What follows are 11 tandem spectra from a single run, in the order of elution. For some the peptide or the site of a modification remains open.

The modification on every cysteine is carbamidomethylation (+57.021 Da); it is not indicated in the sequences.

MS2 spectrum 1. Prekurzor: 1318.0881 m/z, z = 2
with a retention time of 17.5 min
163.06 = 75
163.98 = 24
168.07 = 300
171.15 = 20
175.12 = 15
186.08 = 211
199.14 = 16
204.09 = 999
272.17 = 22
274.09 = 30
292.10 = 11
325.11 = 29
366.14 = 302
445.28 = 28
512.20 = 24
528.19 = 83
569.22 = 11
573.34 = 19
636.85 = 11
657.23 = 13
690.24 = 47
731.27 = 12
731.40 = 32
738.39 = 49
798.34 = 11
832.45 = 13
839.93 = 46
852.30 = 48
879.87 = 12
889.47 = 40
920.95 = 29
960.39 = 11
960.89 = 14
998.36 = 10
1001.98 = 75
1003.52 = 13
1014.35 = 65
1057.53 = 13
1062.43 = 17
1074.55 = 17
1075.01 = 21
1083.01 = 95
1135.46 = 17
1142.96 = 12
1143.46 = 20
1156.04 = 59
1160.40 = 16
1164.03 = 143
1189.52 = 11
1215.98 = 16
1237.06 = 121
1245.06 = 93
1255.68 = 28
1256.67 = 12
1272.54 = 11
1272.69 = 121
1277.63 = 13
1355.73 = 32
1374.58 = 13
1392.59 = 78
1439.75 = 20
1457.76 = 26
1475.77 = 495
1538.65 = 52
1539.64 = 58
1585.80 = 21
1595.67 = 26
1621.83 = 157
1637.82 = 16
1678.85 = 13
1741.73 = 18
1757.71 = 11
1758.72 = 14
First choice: VVANGTGTQGQLK with an N-glycan of about 1362 Da, composition not settled
Estimated confidence: fairly confident, 90%
Could also be: none
Peak labels:
m/z 445.28: y4
m/z 573.34: y5
m/z 731.40: y7
m/z 832.45: y8
m/z 889.47: y9
m/z 1003.52: y10
m/z 1074.55: y11
m/z 199.14: b2
m/z 1057.53: y11-17
m/z 171.15: a2
m/z 168.07: oxonium HexNAc-2H2O
m/z 186.08: oxonium HexNAc-H2O
m/z 204.09: oxonium HexNAc
m/z 366.14: oxonium HexHexNAc
m/z 512.20: oxonium HexHexNAcFuc
m/z 528.19: oxonium Hex2HexNAc
m/z 636.85: Y0^2
m/z 738.39: Y1^2
m/z 839.93: Y2^2
m/z 920.95: Y3^2
m/z 1001.98: Y4^2
m/z 1083.01: Y5^2
m/z 1272.69: Y0
m/z 1475.77: Y1
m/z 1621.83: Y1+Fuc
m/z 1678.85: Y2

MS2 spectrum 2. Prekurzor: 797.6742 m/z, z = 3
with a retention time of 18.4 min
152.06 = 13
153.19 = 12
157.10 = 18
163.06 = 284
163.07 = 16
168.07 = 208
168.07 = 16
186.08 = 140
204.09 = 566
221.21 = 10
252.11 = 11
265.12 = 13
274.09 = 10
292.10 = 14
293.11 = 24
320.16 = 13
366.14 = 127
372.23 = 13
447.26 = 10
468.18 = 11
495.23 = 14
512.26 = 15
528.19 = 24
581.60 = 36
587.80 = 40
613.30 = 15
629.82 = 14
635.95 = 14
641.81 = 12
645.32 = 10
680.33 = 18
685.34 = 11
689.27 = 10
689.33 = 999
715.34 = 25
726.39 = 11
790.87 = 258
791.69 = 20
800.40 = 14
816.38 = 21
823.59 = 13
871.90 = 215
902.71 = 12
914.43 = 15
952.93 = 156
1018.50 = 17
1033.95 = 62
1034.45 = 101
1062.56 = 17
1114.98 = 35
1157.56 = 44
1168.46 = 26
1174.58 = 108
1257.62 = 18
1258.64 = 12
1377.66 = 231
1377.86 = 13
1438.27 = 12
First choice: GVYELTHNNK carrying about 1216 Da of N-glycan of unsettled composition
Estimated confidence: fairly confident, 90%
Could also be: none
Peak labels:
m/z 512.26: y4
m/z 613.30: y5
m/z 726.39: y6
m/z 1018.50: y8
m/z 157.10: b2
m/z 320.16: b3
m/z 800.40: b7
m/z 914.43: b8
m/z 495.23: y4-17
m/z 645.32: b6-18
m/z 168.07: oxonium HexNAc-2H2O
m/z 186.08: oxonium HexNAc-H2O
m/z 204.09: oxonium HexNAc
m/z 366.14: oxonium HexHexNAc
m/z 528.19: oxonium Hex2HexNAc
m/z 581.60: Y3^3
m/z 587.80: Y0^2
m/z 689.33: Y1^2
m/z 790.87: Y2^2
m/z 871.90: Y3^2
m/z 952.93: Y4^2
m/z 1033.95: Y5^2
m/z 1174.58: Y0
m/z 1377.66: Y1
m/z 252.11: int. HN
m/z 265.12: int. YE-28
m/z 293.11: int. YE
m/z 1034.45: Y5^2 13C

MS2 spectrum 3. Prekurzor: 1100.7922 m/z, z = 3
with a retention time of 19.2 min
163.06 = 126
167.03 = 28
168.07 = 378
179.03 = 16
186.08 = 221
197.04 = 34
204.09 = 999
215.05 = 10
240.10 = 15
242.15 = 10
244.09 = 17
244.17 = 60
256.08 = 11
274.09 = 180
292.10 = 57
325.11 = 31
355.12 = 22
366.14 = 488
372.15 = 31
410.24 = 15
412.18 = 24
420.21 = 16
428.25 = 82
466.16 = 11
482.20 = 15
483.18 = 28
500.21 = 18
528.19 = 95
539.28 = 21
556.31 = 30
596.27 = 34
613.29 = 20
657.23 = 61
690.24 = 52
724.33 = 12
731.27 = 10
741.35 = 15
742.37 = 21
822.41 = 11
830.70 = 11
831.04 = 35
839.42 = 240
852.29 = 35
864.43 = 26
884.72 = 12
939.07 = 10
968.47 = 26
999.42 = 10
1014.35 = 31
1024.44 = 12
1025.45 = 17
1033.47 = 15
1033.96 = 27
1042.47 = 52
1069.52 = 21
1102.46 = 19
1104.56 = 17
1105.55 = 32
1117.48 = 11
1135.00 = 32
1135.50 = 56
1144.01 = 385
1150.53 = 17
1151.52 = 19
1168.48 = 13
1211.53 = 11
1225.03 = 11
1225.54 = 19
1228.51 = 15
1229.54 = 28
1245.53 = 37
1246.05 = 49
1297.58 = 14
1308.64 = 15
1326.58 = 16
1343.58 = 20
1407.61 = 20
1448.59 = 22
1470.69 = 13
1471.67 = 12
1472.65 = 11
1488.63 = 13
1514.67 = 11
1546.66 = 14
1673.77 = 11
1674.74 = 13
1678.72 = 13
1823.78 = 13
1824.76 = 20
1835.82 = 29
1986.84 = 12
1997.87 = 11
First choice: QDQQLQNCTEPGEQPSPK carrying about 1216 Da of N-glycan of unsettled composition
Estimated confidence: fairly confident, 90%
Could also be: none
Peak labels:
m/z 244.17: y2
m/z 428.25: y4
m/z 556.31: y5
m/z 742.37: y7
m/z 839.42: y8
m/z 420.21: y8^2
m/z 968.47: y9
m/z 1069.52: y10
m/z 1229.54: y11
m/z 1343.58: y12
m/z 244.09: b2
m/z 372.15: b3
m/z 500.21: b4
m/z 613.29: b5
m/z 741.35: b6
m/z 410.24: y4-18
m/z 539.28: y5-17
m/z 822.41: y8-17
m/z 1211.53: y11-18
m/z 355.12: b3-17
m/z 482.20: b4-18
m/z 483.18: b4-17
m/z 596.27: b5-17
m/z 724.33: b6-17
m/z 1228.51: b10-17
m/z 168.07: oxonium HexNAc-2H2O
m/z 186.08: oxonium HexNAc-H2O
m/z 204.09: oxonium HexNAc
m/z 366.14: oxonium HexHexNAc
m/z 528.19: oxonium Hex2HexNAc
m/z 830.70: Y2^3
m/z 884.72: Y3^3
m/z 1042.47: Y0^2
m/z 1144.01: Y1^2
m/z 1407.61: Y4^2
m/z 1488.63: Y5^2
m/z 242.15: int. QL
m/z 412.18: int. PGEQ

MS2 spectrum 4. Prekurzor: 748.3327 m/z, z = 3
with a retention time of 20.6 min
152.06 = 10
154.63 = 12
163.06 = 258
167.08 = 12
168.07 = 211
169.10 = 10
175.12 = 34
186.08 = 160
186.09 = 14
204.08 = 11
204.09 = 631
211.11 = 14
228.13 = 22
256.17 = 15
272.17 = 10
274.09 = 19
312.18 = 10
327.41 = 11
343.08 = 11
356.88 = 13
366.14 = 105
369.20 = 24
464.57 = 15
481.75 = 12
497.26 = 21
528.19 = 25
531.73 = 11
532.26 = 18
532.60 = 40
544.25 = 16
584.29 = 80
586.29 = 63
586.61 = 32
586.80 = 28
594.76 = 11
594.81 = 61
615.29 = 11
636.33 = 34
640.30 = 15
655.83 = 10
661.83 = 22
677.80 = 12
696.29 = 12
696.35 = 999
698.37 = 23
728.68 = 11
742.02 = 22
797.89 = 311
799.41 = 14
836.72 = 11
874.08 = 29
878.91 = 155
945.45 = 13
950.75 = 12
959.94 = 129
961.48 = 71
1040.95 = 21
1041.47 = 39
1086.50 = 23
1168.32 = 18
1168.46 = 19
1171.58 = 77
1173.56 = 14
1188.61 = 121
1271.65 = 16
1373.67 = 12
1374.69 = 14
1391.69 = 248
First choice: LN(+1054.37)YTLSQGHR
Estimated confidence: fairly confident, 90%
Could also be: none
Peak labels:
m/z 175.12: y1
m/z 312.18: y2
m/z 369.20: y3
m/z 497.26: y4
m/z 584.29: y5
m/z 961.48: y8
m/z 228.13: b2
m/z 211.11: b2-17
m/z 168.07: oxonium HexNAc-2H2O
m/z 186.08: oxonium HexNAc-H2O
m/z 204.09: oxonium HexNAc
m/z 366.14: oxonium HexHexNAc
m/z 464.57: Y1^3
m/z 528.19: oxonium Hex2HexNAc
m/z 532.26: Y2^3
m/z 594.81: Y0^2
m/z 640.30: Y4^3
m/z 696.35: Y1^2
m/z 797.89: Y2^2
m/z 878.91: Y3^2
m/z 959.94: Y4^2
m/z 1188.61: Y0
m/z 1391.69: Y1
m/z 186.09: int. QG

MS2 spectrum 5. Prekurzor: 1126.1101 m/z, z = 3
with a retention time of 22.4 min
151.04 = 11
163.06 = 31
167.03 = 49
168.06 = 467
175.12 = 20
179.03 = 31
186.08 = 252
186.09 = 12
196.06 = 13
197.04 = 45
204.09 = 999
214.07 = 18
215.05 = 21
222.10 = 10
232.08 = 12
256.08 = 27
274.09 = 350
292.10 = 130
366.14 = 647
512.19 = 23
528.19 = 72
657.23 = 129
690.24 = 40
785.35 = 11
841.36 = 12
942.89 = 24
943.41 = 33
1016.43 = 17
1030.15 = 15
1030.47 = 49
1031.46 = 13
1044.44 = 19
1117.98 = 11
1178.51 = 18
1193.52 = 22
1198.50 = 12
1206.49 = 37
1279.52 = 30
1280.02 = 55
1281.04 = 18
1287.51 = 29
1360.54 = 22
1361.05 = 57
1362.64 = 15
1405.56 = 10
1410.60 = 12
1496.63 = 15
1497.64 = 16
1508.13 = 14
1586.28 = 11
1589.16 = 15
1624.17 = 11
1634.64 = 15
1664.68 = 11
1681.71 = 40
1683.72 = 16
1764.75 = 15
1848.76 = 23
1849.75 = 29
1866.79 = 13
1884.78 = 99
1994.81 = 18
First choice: N(+1694.60)ASSEYSGTYSCTVR
Estimated confidence: fairly confident, 90%
Could also be: none
Peak labels:
m/z 175.12: y1
m/z 785.35: y6
m/z 1030.47: y9
m/z 1193.52: y10
m/z 1496.63: y13
m/z 186.09: b2
m/z 168.06: oxonium HexNAc-2H2O
m/z 186.08: oxonium HexNAc-H2O
m/z 204.09: oxonium HexNAc
m/z 274.09: oxonium NeuAc-H2O
m/z 292.10: oxonium NeuAc
m/z 366.14: oxonium HexHexNAc
m/z 512.19: oxonium HexHexNAcFuc
m/z 528.19: oxonium Hex2HexNAc
m/z 657.23: oxonium HexHexNAcNeuAc
m/z 841.36: Y0^2
m/z 942.89: Y1^2
m/z 1044.44: Y2^2
m/z 1206.49: Y4^2
m/z 1287.51: Y5^2
m/z 1681.71: Y0
m/z 1884.78: Y1
m/z 1497.64: y13 13C

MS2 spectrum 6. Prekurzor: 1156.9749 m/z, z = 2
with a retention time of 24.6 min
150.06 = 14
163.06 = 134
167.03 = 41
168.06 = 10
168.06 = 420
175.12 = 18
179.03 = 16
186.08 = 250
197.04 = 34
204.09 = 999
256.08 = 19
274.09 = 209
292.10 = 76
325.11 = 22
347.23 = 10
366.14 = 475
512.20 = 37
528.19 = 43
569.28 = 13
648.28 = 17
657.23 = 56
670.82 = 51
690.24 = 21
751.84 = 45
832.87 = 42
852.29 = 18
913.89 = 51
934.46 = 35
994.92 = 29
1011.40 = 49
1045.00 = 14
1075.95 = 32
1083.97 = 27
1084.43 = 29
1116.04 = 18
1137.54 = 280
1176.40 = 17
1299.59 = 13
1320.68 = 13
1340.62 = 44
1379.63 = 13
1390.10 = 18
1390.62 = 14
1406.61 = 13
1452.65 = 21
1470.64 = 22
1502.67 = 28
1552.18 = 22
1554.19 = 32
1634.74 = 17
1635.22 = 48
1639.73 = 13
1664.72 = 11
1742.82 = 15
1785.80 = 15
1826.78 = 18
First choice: unknown

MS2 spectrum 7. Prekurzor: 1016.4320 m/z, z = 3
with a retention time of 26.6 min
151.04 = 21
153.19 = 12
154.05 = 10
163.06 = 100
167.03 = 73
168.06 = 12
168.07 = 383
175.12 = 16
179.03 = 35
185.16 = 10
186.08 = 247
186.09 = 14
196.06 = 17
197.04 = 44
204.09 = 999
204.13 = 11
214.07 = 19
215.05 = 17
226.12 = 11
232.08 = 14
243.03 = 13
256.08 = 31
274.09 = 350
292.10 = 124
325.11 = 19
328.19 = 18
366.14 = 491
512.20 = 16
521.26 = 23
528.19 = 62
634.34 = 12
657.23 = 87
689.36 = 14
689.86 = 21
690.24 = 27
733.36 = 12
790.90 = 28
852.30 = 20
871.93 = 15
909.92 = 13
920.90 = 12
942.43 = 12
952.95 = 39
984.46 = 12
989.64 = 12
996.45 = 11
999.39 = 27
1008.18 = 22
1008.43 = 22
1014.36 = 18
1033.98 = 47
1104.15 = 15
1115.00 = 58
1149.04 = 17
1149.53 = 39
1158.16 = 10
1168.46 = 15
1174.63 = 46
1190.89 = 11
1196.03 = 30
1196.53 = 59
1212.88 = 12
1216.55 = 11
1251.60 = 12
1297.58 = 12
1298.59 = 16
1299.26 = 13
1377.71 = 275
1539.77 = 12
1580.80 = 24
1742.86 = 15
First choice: IVDVNLTSEGK carrying about 1873 Da of N-glycan of unsettled composition
Estimated confidence: fairly confident, 90%
Could also be: none
Peak labels:
m/z 204.13: y2
m/z 521.26: y5
m/z 634.34: y6
m/z 328.19: b3
m/z 185.16: a2
m/z 168.07: oxonium HexNAc-2H2O
m/z 186.08: oxonium HexNAc-H2O
m/z 204.09: oxonium HexNAc
m/z 274.09: oxonium NeuAc-H2O
m/z 292.10: oxonium NeuAc
m/z 366.14: oxonium HexHexNAc
m/z 528.19: oxonium Hex2HexNAc
m/z 657.23: oxonium HexHexNAcNeuAc
m/z 689.36: Y1^2
m/z 790.90: Y2^2
m/z 871.93: Y3^2
m/z 952.95: Y4^2
m/z 1033.98: Y5^2
m/z 1174.63: Y0
m/z 1377.71: Y1
m/z 1580.80: Y2
m/z 1742.86: Y3
m/z 689.86: Y1^2 13C

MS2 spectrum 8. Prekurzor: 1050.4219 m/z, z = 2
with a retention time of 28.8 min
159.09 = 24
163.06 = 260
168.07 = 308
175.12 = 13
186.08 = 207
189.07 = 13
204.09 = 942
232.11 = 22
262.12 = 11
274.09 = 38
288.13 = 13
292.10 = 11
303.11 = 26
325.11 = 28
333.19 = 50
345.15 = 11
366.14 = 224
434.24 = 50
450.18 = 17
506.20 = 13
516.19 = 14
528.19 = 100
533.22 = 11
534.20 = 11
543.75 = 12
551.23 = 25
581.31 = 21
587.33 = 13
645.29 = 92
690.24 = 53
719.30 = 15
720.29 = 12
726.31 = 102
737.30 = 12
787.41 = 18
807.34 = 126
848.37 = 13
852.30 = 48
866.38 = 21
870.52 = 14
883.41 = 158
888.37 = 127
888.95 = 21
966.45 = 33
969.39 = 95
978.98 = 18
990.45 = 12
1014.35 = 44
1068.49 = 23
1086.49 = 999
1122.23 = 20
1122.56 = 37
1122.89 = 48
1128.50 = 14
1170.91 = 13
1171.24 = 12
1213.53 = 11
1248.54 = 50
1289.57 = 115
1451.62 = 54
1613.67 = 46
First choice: GMNFTWK carrying about 1216 Da of N-glycan of unsettled composition
Estimated confidence: fairly confident, 90%
Could also be: none
Peak labels:
m/z 333.19: y2
m/z 434.24: y3
m/z 581.31: y4
m/z 189.07: b2
m/z 303.11: b3
m/z 450.18: b4
m/z 551.23: b5
m/z 737.30: b6
m/z 533.22: b5-18
m/z 534.20: b5-17
m/z 719.30: b6-18
m/z 168.07: oxonium HexNAc-2H2O
m/z 186.08: oxonium HexNAc-H2O
m/z 204.09: oxonium HexNAc
m/z 366.14: oxonium HexHexNAc
m/z 528.19: oxonium Hex2HexNAc
m/z 543.75: Y1^2
m/z 645.29: Y2^2
m/z 726.31: Y3^2
m/z 807.34: Y4^2
m/z 883.41: Y0
m/z 888.37: Y5^2
m/z 1086.49: Y1
m/z 1289.57: Y2
m/z 1451.62: Y3
m/z 1613.67: Y4
m/z 262.12: int. NF
m/z 288.13: int. TW
m/z 159.09: imm. W

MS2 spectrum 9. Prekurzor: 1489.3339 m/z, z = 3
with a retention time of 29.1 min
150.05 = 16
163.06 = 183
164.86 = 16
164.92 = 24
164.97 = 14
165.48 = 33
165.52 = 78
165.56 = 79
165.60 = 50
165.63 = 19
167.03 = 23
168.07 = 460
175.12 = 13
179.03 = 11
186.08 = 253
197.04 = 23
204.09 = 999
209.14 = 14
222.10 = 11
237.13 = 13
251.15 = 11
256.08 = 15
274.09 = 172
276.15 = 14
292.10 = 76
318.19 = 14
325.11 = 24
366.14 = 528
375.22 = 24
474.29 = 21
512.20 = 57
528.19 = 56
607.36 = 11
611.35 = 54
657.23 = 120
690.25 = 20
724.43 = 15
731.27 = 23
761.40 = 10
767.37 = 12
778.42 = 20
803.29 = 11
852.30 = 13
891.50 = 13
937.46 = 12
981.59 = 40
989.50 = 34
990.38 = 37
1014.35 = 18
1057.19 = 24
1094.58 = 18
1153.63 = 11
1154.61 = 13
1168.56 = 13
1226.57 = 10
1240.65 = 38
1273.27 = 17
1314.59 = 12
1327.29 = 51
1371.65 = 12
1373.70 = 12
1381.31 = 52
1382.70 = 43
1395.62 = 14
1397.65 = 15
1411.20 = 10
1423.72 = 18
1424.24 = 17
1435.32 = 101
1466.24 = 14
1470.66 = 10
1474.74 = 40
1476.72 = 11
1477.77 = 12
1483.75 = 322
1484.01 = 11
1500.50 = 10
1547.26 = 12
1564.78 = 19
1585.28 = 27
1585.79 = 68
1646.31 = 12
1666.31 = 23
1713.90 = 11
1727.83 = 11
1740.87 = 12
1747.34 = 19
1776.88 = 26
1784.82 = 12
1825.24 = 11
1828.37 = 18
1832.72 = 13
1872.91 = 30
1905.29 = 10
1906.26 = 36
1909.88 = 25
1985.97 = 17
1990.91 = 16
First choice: LLNATHQIGCQSSISGDTGVIHVVEK plus an N-glycan near 1703 Da; its composition is open
Estimated confidence: fairly confident, 90%
Could also be: none
Peak labels:
m/z 276.15: y2
m/z 375.22: y3
m/z 474.29: y4
m/z 611.35: y5
m/z 724.43: y6
m/z 1153.63: y11
m/z 1240.65: y12
m/z 1872.91: y18
m/z 778.42: b7
m/z 891.50: b8
m/z 761.40: b7-17
m/z 168.07: oxonium HexNAc-2H2O
m/z 186.08: oxonium HexNAc-H2O
m/z 204.09: oxonium HexNAc
m/z 366.14: oxonium HexHexNAc
m/z 528.19: oxonium Hex2HexNAc
m/z 989.50: Y1^3
m/z 1057.19: Y2^3
m/z 1483.75: Y1^2
m/z 1585.28: Y2^2
m/z 1666.31: Y3^2
m/z 1747.34: Y4^2
m/z 1828.37: Y5^2
m/z 209.14: int. HV-28
m/z 237.13: int. HV
m/z 251.15: int. IH
m/z 1585.79: Y2^2 13C

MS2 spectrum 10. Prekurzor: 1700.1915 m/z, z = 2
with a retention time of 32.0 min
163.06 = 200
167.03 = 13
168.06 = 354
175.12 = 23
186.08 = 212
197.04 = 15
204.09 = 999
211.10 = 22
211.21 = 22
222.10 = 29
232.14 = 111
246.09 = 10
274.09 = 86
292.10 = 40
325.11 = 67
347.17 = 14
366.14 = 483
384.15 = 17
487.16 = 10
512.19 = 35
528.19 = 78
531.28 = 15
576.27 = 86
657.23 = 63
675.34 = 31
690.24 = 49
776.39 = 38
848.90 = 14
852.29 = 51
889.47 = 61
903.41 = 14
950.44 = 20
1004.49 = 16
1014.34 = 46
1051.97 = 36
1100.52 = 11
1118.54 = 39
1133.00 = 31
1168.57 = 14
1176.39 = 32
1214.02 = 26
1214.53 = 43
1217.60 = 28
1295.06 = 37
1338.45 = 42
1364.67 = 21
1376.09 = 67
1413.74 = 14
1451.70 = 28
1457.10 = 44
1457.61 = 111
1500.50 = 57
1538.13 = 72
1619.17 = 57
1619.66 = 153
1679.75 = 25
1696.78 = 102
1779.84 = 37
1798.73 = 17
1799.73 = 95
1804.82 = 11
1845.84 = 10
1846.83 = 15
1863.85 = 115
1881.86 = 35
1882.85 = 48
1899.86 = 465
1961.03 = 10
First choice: NMSFVNDLTVTQDGR carrying about 1703 Da of N-glycan of unsettled composition
Estimated confidence: fairly confident, 90%
Could also be: none
Peak labels:
m/z 175.12: y1
m/z 232.14: y2
m/z 347.17: y3
m/z 576.27: y5
m/z 675.34: y6
m/z 776.39: y7
m/z 889.47: y8
m/z 1004.49: y9
m/z 1118.54: y10
m/z 1217.60: y11
m/z 1364.67: y12
m/z 1451.70: y13
m/z 246.09: b2
m/z 1100.52: y10-18
m/z 168.06: oxonium HexNAc-2H2O
m/z 186.08: oxonium HexNAc-H2O
m/z 204.09: oxonium HexNAc
m/z 366.14: oxonium HexHexNAc
m/z 528.19: oxonium Hex2HexNAc
m/z 848.90: Y0^2
m/z 950.44: Y1^2
m/z 1051.97: Y2^2
m/z 1133.00: Y3^2
m/z 1214.02: Y4^2
m/z 1295.06: Y5^2
m/z 1696.78: Y0
m/z 1899.86: Y1
m/z 1214.53: Y4^2 13C

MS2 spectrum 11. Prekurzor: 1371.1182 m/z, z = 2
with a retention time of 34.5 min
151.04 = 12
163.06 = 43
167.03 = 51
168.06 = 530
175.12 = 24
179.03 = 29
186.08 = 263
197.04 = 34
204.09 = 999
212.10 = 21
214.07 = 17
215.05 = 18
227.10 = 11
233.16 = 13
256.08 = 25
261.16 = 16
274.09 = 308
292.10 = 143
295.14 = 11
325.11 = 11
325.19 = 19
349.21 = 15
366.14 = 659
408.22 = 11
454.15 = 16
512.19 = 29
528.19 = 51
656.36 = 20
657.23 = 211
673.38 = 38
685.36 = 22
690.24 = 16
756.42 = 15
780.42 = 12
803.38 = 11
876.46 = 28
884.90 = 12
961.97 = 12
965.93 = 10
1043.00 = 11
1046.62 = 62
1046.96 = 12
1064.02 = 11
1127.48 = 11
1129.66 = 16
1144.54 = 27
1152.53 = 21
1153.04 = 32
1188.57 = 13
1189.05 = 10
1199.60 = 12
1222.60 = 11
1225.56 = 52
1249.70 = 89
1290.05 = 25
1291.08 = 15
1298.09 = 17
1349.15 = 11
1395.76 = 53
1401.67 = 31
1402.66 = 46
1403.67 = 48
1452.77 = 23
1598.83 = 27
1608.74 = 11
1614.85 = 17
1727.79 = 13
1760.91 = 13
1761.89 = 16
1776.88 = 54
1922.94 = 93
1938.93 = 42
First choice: LFIPN(+1694.60)ITTK
Estimated confidence: fairly confident, 90%
Could also be: none
Peak labels:
m/z 349.21: y3
m/z 673.38: y6
m/z 261.16: b2
m/z 656.36: y6-17
m/z 233.16: a2
m/z 168.06: oxonium HexNAc-2H2O
m/z 186.08: oxonium HexNAc-H2O
m/z 204.09: oxonium HexNAc
m/z 274.09: oxonium NeuAc-H2O
m/z 292.10: oxonium NeuAc
m/z 366.14: oxonium HexHexNAc
m/z 512.19: oxonium HexHexNAcFuc
m/z 528.19: oxonium Hex2HexNAc
m/z 657.23: oxonium HexHexNAcNeuAc
m/z 1046.62: Y0
m/z 1249.70: Y1
m/z 1395.76: Y1+Fuc
m/z 1452.77: Y2
m/z 1598.83: Y2+Fuc
m/z 1614.85: Y3
m/z 1776.88: Y4
m/z 1938.93: Y5
m/z 212.10: int. PN
m/z 325.19: int. IPN

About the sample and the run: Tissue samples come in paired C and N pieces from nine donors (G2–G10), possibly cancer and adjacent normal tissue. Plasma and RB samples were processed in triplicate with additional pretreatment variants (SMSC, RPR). Protein digestion was performed with trypsin. Acquired with HCD fragmentation.